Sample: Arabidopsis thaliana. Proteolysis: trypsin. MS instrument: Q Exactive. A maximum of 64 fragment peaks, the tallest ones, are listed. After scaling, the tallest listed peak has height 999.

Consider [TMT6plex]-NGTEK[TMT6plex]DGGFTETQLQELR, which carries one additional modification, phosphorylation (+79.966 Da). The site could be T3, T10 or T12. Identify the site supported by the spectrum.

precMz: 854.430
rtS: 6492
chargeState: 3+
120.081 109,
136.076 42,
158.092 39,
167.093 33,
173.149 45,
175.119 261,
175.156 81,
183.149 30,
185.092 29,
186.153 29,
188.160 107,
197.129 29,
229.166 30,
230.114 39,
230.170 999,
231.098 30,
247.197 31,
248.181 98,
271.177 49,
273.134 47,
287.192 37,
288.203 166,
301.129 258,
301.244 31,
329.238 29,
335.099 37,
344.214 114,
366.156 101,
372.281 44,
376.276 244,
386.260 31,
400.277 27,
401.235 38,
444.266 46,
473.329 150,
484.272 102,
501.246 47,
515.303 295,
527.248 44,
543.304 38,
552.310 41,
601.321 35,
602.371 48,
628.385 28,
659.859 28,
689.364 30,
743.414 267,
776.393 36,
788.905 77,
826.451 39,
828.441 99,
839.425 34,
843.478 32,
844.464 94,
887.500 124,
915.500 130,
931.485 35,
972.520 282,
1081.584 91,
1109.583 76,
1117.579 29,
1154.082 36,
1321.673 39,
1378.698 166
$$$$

The peptide is [TMT6plex]-NGT[Phospho]EK[TMT6plex]DGGFTETQLQELR, with the modification on T3. Ion(s) y9 at 1117.579, y11 at 1321.673 and y12 at 1378.698: match for T3, no match for T10. When tested against y7 at 887.500, y11 at 1321.673 and y12 at 1378.698, the placement at T3 holds and the placement at T12 does not.

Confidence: 0.99
Fragment ions: 120.081: immonium F; 158.092: y1-17; 175.119: y1; 230.170: intact tag; 271.177: y2-17; 288.203: y2; 344.214: b1; 401.235: b2; 484.272: b3-98; 543.304: b6-98^2+; 788.905: b11-98^2+; 839.425: b12-98^2+; 887.500: y7; 1117.579: y9; 1321.673: y11; 1378.698: y12